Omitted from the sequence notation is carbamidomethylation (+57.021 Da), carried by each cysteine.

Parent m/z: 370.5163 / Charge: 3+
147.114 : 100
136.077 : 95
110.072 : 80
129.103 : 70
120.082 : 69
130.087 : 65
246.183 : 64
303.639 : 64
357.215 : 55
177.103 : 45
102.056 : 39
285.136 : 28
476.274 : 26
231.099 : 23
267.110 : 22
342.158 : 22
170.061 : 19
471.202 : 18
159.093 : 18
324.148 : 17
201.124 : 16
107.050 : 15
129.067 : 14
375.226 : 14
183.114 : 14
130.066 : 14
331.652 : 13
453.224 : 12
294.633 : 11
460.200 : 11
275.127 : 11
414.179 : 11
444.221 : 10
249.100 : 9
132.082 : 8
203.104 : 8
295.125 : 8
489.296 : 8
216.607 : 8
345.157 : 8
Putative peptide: GFHEYTEVK [0.99]
PTMs: none
Chemical formula: C51H72N12O16
Theoretical neutral mass: 1108.5189 Da
Precursor mass error: +7.3 ppm
Matched intensity: 78%
Cleavages seen: 7 of 8
Residues the ladder does not order: G1-F2
Peak labels:
147.114,y1
246.183,y2
375.226,y3
476.274,y4
453.224,y7^2+
342.158,b3
471.202,b4
129.103,y1-H2O
130.087,y1-NH3
357.215,y3-H2O
444.221,y7-H2O^2+
324.148,b3-H2O
177.103,a2
203.104,internal-TE-CO
231.099,internal-TE
249.100,internal-HE-H2O
267.110,internal-HE
285.136,internal-FH
414.179,internal-FHE
102.056,imm. E
110.072,imm. H
120.082,imm. F
136.077,imm. Y

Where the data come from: The sample was sourced from Homo sapiens. Experimental condition: method: Q Exactive, LC-MS/MS. Ions fragmented via HCD.